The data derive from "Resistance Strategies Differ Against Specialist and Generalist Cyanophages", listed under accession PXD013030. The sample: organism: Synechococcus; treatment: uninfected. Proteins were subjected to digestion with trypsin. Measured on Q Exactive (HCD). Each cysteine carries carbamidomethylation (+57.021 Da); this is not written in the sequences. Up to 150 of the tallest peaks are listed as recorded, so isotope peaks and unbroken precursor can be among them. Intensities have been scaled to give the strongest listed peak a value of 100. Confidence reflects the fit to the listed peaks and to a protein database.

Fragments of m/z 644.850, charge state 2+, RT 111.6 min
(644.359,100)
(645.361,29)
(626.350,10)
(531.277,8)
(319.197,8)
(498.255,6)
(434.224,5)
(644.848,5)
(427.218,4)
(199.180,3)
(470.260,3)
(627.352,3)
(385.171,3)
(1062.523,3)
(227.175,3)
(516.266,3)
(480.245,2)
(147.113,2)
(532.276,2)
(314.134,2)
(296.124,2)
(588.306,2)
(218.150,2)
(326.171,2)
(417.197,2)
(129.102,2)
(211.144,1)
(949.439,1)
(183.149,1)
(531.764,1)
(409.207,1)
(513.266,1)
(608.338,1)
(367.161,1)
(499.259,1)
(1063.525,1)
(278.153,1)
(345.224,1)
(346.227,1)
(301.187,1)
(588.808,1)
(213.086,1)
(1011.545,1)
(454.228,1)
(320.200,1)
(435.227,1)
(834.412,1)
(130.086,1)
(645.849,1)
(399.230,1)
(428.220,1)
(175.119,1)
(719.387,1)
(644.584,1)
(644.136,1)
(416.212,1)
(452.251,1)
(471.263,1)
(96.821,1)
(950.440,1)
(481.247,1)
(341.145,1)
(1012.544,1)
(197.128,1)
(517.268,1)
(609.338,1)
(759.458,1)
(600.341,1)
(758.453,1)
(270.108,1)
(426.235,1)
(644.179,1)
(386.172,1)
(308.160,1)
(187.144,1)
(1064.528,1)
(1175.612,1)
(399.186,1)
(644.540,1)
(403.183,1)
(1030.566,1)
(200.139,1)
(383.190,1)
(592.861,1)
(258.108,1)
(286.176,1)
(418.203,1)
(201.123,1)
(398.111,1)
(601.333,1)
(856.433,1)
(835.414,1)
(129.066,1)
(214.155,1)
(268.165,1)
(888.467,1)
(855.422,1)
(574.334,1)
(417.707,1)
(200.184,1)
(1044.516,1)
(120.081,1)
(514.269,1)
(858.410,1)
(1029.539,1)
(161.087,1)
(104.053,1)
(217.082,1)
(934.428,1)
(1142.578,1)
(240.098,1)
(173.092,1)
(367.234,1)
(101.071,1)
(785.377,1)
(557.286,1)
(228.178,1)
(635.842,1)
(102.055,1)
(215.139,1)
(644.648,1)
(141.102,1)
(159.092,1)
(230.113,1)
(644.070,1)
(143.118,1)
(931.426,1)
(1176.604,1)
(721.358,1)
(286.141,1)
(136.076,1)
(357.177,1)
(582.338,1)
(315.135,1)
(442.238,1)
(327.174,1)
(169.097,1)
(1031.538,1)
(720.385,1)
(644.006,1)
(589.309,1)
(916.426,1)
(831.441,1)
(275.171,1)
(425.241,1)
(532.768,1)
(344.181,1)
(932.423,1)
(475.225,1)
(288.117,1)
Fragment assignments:
immonium E: 102.055
immonium M: 104.053
y1-H2O: 129.102
y1-NH3: 130.086
y1: 147.113
a2: 199.180
a2 isotope: 200.184
b2: 227.175
b2 isotope: 228.178
y2: 278.153
y7++: 417.707
y8++: 475.225
y9++: 531.764
y10++: 588.306
y10++ isotope: 588.808
y10++ 2nd isotope: 589.309
prec-H2O++: 635.842
prec++: 644.848
y6: 719.387
y6 isotope: 720.385
y7: 834.412
y7 isotope: 835.414
y8-H2O: 931.426
y8-H2O isotope: 932.423
y8: 949.439
y8 isotope: 950.440
b9: 1011.545
b9 isotope: 1012.544
y9-H2O: 1044.516
y9: 1062.523
y9 isotope: 1063.525
y9 2nd isotope: 1064.528
b10: 1142.578
y10: 1175.612
Rank 1: ILLDDGRVEMK (confident)
Monoisotopic mass: 1287.6857 Da | Intensity explained: 12% | Bonds covered: 7 of 10 | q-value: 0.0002 | Neutral mass: 1287.685 Da | Order taken from the database: G6-E9